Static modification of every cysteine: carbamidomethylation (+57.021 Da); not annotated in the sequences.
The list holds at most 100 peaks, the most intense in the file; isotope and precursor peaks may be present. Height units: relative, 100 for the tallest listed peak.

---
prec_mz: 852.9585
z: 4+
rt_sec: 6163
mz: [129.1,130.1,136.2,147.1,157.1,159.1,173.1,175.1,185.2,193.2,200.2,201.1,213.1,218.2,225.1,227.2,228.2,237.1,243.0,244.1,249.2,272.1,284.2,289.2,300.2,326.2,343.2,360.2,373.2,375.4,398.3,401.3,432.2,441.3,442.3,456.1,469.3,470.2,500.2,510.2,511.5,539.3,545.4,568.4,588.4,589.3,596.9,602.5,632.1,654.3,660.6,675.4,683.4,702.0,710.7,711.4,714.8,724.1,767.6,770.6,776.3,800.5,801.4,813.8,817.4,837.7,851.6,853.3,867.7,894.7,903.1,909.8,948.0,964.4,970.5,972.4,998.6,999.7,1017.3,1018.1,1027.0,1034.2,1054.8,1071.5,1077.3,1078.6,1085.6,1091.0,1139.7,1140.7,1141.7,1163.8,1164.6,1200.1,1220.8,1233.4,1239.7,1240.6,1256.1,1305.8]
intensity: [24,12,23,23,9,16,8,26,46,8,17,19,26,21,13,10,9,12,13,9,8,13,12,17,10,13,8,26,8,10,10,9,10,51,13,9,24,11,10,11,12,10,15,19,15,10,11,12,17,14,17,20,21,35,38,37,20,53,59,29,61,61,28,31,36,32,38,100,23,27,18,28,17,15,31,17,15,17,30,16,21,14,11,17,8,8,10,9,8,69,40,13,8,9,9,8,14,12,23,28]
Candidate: TTEHVDARPALASALVTAIDHVGIAVPDLDAAAK, probability 0.99
PTMs: none | Elemental formula: C149H246N42O49 | Error: +0.0 ppm | Share of listed intensity explained: 47% | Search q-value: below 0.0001 | Protein match: Methylmalonyl CoA epimerase (MSMEI_4794, I7G6C1) | Position in protein: 2-35
Peak identities: 147.1 -> y(1); 218.2 -> y(2); 289.2 -> y(3); 360.2 -> y(4); 588.4 -> y(6); 800.5 -> y(8); 970.5 -> y(10); 1140.7 -> y(12); 1239.7 -> y(13); 909.8 -> y(28)+++; 948.0 -> y(29)+++; 469.3 -> b(4); 568.4 -> b(5); 683.4 -> b(6); 1078.6 -> b(10); 632.1 -> b(12)++; 675.4 -> b(13)++; 767.6 -> b(15)++; 867.7 -> b(17)++; 1017.3 -> b(20)++; 1085.6 -> b(21)++; 724.1 -> b(21)+++; 1163.8 -> b(23)++; 776.3 -> b(23)+++; 813.8 -> b(24)+++; 1256.1 -> b(25)++; 837.7 -> b(25)+++; 129.1 -> y(1)-H2O; 200.2 -> y(2)-H2O; 201.1 -> y(2)-NH3; 272.1 -> y(3)-NH3; 175.1 -> a(2); 903.1 -> b(18)++ or b(27)+++; 801.4 -> y(8) isotope; 1141.7 -> y(12) isotope; 1240.6 -> y(13) isotope

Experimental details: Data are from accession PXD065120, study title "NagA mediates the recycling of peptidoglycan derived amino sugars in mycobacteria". The material is from Mycolicibacterium smegmatis. Sample conditions: material: whole cells; medium: Middlebrook 7H9; time: mid-exponential phase (OD600 0.8); genotype: nagA deletion mutant. Proteolysis was carried out with trypsin. Instrument | Orbitrap Fusion. Fragment tolerance: 0.5 m/z.